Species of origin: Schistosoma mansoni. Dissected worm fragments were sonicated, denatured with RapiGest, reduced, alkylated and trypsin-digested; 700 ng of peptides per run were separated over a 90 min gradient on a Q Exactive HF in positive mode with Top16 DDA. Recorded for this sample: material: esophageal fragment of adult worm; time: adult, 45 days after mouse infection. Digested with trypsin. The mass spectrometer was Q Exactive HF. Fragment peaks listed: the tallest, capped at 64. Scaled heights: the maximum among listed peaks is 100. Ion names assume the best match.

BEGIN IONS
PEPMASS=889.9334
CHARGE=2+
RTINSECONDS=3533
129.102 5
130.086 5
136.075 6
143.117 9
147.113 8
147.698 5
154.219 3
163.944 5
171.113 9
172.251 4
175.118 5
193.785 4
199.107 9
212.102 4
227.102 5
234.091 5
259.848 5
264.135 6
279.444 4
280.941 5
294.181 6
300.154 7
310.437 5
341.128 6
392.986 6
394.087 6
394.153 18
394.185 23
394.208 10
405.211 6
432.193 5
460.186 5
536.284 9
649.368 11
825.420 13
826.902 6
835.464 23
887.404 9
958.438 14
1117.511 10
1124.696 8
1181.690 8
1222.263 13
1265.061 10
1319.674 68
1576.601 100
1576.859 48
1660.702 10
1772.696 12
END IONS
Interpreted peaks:
- y1+, 147.113
- y2+, 294.181
- y4+, 536.284
- y5+, 649.368
- y7+, 835.464
- y11+, 1319.674
- b2+, 199.107
- b3+, 300.154
- b4+, 460.186
- y1-H2O+, 129.102
- y1-NH3+, 130.086
- y3-NH3+, 405.211
- a2+, 171.113
- a4+, 432.193
Putative peptide: TPTC(cam)PNC(cam)LSVLNQFK
Estimated confidence: secure
Share of listed intensity explained: 30%; Cleavages seen: 8 of 14; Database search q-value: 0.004; Specificity: one end was not made by the enzyme; Order not shown by the fragments: T1-P2, P5-L8, S9-V10, N12-Q13